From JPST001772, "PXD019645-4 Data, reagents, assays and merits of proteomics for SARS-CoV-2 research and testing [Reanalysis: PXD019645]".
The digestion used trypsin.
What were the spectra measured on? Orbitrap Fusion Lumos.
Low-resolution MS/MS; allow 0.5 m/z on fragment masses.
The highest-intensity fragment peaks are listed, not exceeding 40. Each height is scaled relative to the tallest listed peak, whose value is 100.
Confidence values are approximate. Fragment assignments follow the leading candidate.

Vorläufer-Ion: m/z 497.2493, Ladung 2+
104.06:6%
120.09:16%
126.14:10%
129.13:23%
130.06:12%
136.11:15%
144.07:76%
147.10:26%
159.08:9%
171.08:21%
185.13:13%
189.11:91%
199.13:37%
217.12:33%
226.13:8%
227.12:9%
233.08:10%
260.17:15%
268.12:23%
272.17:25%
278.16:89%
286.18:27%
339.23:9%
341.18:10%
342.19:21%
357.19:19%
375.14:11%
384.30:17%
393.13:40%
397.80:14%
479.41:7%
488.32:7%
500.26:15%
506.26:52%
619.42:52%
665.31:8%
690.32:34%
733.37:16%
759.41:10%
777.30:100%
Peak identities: 147.10 [y1 +K]; 278.16 [y2 +M]; 393.13 [y3 +D]; 506.26 [y4 +L]; 619.42 [y5 +I]; 690.32 [y6 +A]; 777.30 [y7 +S]; 217.12 [b2 +DT]; 375.14 [b4 +SA]; 129.13 [y1-H2O]; 260.17 [y2-H2O]; 759.41 [y7-H2O]; 199.13 [b2-H2O]; 286.18 [b3-H2O]; 357.19 [b4-H2O]; 189.11 [a2]; 104.06 [Imm-M]
Peptide call: DTSAILDMK (prob. 99%)
Formula: C41H72N10O16S
Calculated mass: 992.4848 Da
Intensity explained: 64%
Bond coverage: 7 of 8
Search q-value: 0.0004
Precursor neutral mass: 992.484 Da
Residues the ladder does not order: D1-T2